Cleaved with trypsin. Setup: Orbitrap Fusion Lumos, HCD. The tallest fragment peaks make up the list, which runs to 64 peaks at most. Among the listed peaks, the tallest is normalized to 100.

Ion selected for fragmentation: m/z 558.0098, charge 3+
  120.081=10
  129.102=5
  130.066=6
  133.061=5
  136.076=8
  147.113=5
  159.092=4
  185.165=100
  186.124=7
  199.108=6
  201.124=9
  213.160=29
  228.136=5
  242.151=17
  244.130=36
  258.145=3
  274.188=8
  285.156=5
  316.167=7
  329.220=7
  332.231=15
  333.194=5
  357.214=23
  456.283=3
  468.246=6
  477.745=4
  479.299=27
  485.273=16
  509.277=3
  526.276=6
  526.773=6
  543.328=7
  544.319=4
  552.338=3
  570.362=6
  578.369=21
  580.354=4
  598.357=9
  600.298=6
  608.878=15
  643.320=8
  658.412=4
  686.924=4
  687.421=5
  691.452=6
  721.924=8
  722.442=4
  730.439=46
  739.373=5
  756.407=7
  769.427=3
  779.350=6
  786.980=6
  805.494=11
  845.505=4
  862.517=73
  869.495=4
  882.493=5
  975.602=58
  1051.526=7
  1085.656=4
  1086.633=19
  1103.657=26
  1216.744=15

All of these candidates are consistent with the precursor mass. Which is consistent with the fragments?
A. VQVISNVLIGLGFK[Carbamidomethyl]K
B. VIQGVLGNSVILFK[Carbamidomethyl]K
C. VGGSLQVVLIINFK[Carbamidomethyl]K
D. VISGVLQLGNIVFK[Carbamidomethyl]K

The peptide is VISGVLQLGNIVFK[Carbamidomethyl]K (D). Matches among the b and y ions: 5 for A, 6 for B, 4 for C and 19 for D.

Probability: 90%
Assignments: [(147.113, "y(1)"), (332.231, "y(2)"), (479.299, "y(3)"), (578.369, "y(4)"), (691.452, "y(5)"), (805.494, "y(6)"), (862.517, "y(7)"), (975.602, "y(8)"), (1103.657, "y(9)"), (552.338, "y(9)++"), (1216.744, "y(10)"), (608.878, "y(10)++"), (658.412, "y(11)++"), (686.924, "y(12)++"), (730.439, "y(13)++"), (786.980, "y(14)++"), (213.160, "b(2)"), (357.214, "b(4)"), (456.283, "b(5)"), (129.102, "y(1)-H2O"), (1086.633, "y(9)-NH3"), (721.924, "y(13)-NH3++"), (185.165, "a(2)"), (329.220, "a(4)"), (201.124, "internal IS"), (228.136, "internal NI"), (242.151, "internal LQ"), (244.130, "internal SGV"), (258.145, "internal ISG"), (285.156, "internal LGN"), (333.194, "internal FK[Carbamidomethyl]"), (120.081, "Imm-F"), (687.421, "y(12)++ iso1")]